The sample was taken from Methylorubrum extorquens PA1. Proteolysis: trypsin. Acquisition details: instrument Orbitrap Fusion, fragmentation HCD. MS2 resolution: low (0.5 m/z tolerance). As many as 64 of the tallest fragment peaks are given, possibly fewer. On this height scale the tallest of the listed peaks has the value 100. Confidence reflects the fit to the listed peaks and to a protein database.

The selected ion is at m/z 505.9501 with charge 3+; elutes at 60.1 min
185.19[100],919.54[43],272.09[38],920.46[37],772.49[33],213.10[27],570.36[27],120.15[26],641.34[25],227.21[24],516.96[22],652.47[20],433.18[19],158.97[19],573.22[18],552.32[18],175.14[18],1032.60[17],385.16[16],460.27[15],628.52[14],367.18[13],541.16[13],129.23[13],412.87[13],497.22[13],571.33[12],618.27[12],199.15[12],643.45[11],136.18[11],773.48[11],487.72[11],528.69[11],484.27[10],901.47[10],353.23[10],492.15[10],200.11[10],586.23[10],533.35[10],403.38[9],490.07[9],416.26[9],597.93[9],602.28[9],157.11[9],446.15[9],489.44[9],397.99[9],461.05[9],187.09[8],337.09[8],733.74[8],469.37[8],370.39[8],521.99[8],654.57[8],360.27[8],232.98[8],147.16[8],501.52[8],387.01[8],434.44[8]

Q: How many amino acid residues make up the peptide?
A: It contains 14 residues.

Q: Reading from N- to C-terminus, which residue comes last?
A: Lysine, written K.

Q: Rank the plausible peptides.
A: IVSALIFMAHGTQK, 99%

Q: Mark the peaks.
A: 147.16 -> y1; 433.18 -> y4; 570.36 -> y5; 641.34 -> y6; 772.49 -> y7; 387.01 -> y7²⁺; 919.54 -> y8; 460.27 -> y8²⁺; 1032.60 -> y9; 516.96 -> y9²⁺; 652.47 -> y12²⁺; 484.27 -> b5; 416.26 -> y4-NH3; 552.32 -> y5-H2O; 353.23 -> b4-H2O; 533.35 -> b10-H2O²⁺; 185.19 -> a2; 272.09 -> a3; 120.15 -> F immonium; 571.33 -> y5 isotope; 773.48 -> y7 isotope

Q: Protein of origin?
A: DoxX family protein (TK0001_6022, A0A2N9AZ35), residues 20 to 33; number of other genes with the same peptide: 2.

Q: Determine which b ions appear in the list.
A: b5.